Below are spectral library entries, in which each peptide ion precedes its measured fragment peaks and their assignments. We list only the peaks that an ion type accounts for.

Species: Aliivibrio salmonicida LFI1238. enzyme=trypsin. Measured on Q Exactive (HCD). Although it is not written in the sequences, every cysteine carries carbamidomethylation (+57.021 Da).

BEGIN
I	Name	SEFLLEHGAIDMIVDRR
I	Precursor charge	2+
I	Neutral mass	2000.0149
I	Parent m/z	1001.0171
ProductMz | Int. | Ion
175.119 | 100 | y(1)
199.181 | 16 | int LL-CO
217.082 | 38 | b(2)
227.175 | 15 | int LL
233.165 | 12 | int FL-CO
261.159 | 12 | int FL
313.209 | 17 | y(2)-H2O
314.193 | 12 | y(2)-NH3
331.220 | 78 | y(2)
364.150 | 45 | b(3)
477.235 | 15 | b(4)
641.838 | 29 | y(11)++
771.431 | 21 | y(6)-H2O
789.440 | 22 | y(6)
892.978 | 12 | y(15)++
984.481 | 12 | b(9)
992.010 | 19 | p-H2O++
992.509 | 41 | p-NH3++
1128.585 | 11 | y(10)-NH3
1212.591 | 35 | b(11)
1670.812 | 21 | b(15)
END
Assignment confidence: secure

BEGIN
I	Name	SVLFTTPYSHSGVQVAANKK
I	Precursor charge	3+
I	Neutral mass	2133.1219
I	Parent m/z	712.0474
ProductMz | Int. | Ion
147.113 | 5 | y(1)
159.113 | 100 | a(2)
187.108 | 81 | b(2)
225.098 | 6 | int SH
233.165 | 27 | int LF-CO
243.145 | 8 | int NK
261.160 | 17 | int LF
275.207 | 9 | y(2)
300.191 | 33 | b(3)
344.196 | 6 | int LFT-H2O
348.155 | 6 | int PYS
362.207 | 5 | int LFT
389.250 | 10 | y(3)
460.288 | 11 | y(4)
531.325 | 16 | y(5)
569.820 | 5 | y(11)++
613.334 | 12 | y(12)++
630.393 | 8 | y(6)
734.389 | 8 | y(14)-H2O++
734.886 | 11 | y(14)-NH3++
743.393 | 64 | y(14)++
758.451 | 6 | y(7)
793.917 | 17 | y(15)++
844.440 | 24 | y(16)++
908.969 | 5 | y(17)-H2O++
914.539 | 10 | y(9)
917.976 | 21 | y(17)++
974.518 | 12 | y(18)++
1001.573 | 18 | y(10)
1138.633 | 12 | y(11)
1225.664 | 10 | y(12)
1485.782 | 11 | y(14)
END
Assignment confidence: secure

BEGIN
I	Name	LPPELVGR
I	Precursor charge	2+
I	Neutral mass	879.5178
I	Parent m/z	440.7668
ProductMz | Int. | Ion
70.066 | 55 | P immonium
72.081 | 39 | V immonium
84.045 | 5 | E-H2O immonium
86.097 | 100 | L/I immonium
102.055 | 7 | E immonium
158.093 | 3 | y(1)-NH3
175.119 | 12 | y(1)
183.149 | 15 | a(2)
211.144 | 6 | b(2)
335.698 | 10 | y(6)++
384.224 | 16 | y(7)++
444.294 | 2 | y(4)
670.389 | 9 | y(6)
END
Assignment confidence: probable

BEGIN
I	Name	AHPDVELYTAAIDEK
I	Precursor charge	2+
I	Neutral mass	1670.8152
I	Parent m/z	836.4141
ProductMz | Int. | Ion
129.102 | 6 | y(1)-H2O
130.086 | 3 | y(1)-NH3
136.076 | 4 | Y immonium
147.113 | 5 | y(1)
181.108 | 27 | a(2)
185.092 | 3 | int PD-CO
209.103 | 100 | b(2)
213.087 | 13 | int PD
229.118 | 2 | int VE
258.145 | 7 | y(2)-H2O
276.155 | 8 | y(2)
312.155 | 8 | int PDV
391.182 | 7 | y(3)
441.198 | 9 | int PDVE
504.266 | 4 | y(4)
554.282 | 6 | int PDVEL
575.303 | 5 | y(5)
646.340 | 5 | y(6)
717.344 | 3 | int PDVELY
747.388 | 7 | y(7)
910.451 | 7 | y(8)
1023.536 | 5 | y(9)
1152.578 | 4 | y(10)
1251.647 | 3 | y(11)
1463.726 | 22 | y(13)
END
Assignment confidence: secure